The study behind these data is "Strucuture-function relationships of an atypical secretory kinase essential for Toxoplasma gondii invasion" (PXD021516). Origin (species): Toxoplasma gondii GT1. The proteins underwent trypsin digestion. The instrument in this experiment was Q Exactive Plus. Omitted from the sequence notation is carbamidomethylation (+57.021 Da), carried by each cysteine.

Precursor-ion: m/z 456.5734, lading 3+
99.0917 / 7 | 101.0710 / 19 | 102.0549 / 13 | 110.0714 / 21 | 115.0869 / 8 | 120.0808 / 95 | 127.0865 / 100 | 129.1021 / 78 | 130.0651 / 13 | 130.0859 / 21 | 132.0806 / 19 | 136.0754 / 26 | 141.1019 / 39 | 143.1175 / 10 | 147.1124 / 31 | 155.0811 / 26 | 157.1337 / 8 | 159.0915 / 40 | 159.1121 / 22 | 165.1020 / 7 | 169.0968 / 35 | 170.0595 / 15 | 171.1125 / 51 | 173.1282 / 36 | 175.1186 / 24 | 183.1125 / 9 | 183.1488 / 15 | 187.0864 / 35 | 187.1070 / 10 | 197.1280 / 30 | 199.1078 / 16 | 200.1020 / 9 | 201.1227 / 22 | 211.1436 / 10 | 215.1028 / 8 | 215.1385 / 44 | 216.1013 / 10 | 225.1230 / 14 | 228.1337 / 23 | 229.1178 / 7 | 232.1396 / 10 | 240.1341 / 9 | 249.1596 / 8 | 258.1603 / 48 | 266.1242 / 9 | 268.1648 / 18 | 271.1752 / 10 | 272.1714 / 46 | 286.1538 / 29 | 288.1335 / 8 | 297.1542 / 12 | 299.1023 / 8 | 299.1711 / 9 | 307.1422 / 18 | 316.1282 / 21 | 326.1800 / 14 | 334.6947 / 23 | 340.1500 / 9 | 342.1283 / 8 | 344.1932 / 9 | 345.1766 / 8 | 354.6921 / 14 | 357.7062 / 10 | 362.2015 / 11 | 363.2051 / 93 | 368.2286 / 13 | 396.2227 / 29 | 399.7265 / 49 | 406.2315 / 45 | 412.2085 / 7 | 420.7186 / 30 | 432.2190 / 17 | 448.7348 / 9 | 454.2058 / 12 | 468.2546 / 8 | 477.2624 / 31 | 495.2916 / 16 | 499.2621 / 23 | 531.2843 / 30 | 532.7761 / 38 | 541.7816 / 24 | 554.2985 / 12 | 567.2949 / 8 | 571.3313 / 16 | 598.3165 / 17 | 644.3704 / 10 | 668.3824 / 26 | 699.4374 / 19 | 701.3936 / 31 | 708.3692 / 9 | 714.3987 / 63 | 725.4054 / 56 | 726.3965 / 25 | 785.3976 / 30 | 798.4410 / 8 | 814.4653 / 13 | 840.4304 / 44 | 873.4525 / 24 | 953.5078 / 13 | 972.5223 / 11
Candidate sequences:
#1 VWELDGPNGKPR (0.99)
Mods: none | Precursor error: -0.7 ppm | Matched intensity: 28% | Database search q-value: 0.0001 | From protein: Eukaryotic translation initiation factor 3 subunit I (TGGT1_289830, A0A125YIM0) | Order not fixed by the main ion series: V1-W2, N8-K10
Identified fragments: 175.1186: y1, 272.1714: y2, 571.3313: y5, 668.3824: y6, 334.6947: y6(2+), 725.4054: y7, 363.2051: y7(2+), 840.4304: y8, 420.7186: y8(2+), 953.5078: y9, 477.2624: y9(2+), 541.7816: y10(2+), 286.1538: b2, 554.2985: y5-NH3, 326.1800: y6-NH3(2+), 354.6921: y7-NH3(2+), 412.2085: y8-NH3(2+), 468.2546: y9-H2O(2+), 532.7761: y10-H2O(2+), 258.1603: a2, 102.0549: imm(E), 159.0915: imm(W)